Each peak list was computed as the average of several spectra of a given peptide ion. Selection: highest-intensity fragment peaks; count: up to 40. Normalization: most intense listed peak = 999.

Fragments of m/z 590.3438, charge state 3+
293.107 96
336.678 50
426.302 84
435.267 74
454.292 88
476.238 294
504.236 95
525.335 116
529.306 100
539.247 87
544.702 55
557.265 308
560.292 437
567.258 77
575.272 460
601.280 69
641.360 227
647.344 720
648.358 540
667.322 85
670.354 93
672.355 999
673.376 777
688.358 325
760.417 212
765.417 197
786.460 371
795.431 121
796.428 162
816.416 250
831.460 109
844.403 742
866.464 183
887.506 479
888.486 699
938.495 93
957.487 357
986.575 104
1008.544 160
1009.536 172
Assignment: VVALAAGSNVTLLADQVK, 0.90
Theoretical neutral mass: 1768.0094 Da | Matched intensity: 25%
Fragment matches: 426.302 [a5], 454.292 [b5], 525.335 [b6], 560.292 [y5], 673.376 [y6], 765.417 [b9-H2O], 786.460 [y7], 887.506 [y8], 986.575 [y9]

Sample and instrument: Derived from Zea mays. Acquired with CID fragmentation.